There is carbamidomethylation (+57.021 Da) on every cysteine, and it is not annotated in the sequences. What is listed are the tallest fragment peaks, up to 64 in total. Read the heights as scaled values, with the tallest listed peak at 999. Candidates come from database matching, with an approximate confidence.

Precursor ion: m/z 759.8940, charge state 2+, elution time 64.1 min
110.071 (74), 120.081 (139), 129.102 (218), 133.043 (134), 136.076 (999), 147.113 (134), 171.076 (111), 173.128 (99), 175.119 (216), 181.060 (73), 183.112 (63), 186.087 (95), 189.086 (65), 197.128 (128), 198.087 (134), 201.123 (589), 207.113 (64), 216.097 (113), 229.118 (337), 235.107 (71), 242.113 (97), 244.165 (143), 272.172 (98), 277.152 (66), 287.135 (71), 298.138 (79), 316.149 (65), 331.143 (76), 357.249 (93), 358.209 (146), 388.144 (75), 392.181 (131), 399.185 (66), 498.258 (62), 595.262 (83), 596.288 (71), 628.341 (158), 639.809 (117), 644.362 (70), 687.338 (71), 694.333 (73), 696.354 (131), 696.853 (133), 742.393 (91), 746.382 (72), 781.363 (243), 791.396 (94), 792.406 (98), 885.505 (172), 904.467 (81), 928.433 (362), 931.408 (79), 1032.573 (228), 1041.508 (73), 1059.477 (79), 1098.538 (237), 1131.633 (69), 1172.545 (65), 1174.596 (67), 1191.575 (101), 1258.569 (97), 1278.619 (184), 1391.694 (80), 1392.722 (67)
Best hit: SDGQVFGALASEPLK [90%]
Error: +0.6 ppm; Explained intensity: 14%; Bond coverage: 6 of 14; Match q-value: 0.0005; From protein: Oxidation resistance protein 1 (OXR1, Q8N573); Residues: 770-784; Protein's organism: Homo sapiens; Neutral mass: 1517.773 Da; Peptide ends: one end was not made by the enzyme
Labelled peaks:
  147.113 y1 +K
  357.249 y3 +PL
  644.362 y6 +ASE
  885.505 y9 +GAL
  1032.573 y10 +F
  1131.633 y11 +V
  388.144 b4
  129.102 y1-H2O
  120.081 imm F

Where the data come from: The biological material was derived from Homo sapiens. Recorded for this sample: material: frontal cortex; clinical group: normal. Enzyme: trypsin. How were the spectra acquired? On Q Exactive HF, using HCD.